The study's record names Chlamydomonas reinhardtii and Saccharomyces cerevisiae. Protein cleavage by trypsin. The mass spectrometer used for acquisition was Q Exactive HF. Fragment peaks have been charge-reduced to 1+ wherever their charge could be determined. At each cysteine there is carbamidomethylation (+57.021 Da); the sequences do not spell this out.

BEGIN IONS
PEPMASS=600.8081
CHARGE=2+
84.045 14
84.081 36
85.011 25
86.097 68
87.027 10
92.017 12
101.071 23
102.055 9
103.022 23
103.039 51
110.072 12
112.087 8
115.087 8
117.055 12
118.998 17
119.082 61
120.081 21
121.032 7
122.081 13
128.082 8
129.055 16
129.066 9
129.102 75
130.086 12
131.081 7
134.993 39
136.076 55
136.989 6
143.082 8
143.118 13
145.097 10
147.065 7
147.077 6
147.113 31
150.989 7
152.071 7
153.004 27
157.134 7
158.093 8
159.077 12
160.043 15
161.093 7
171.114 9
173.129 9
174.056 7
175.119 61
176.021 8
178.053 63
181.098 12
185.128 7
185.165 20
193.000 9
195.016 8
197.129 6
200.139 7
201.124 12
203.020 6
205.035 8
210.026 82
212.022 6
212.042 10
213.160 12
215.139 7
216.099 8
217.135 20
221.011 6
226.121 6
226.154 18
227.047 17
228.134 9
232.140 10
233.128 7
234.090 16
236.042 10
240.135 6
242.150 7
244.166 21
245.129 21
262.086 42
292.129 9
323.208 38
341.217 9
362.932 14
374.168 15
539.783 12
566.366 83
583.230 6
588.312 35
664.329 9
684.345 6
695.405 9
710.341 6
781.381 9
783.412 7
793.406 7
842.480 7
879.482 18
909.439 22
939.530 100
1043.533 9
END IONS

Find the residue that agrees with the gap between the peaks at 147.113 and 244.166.
A residue mass of 97.053, that of proline (P), matches the observed gap of 97.053.

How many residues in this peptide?
10 residues long.

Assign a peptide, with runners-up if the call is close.
TCPFEPPKPK (firm)

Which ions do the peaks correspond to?
84.045 E-H2O immonium, 84.081 K-NH3 immonium, 102.055 E immonium, 120.081 F immonium, 129.102 y1-H2O, 130.086 y1-NH3, 147.113 y1, 226.154 y2-H2O, 234.090 a2, 244.166 y2, 262.086 b2, 566.366 y5, 695.405 y6, 842.480 y7, 939.530 y8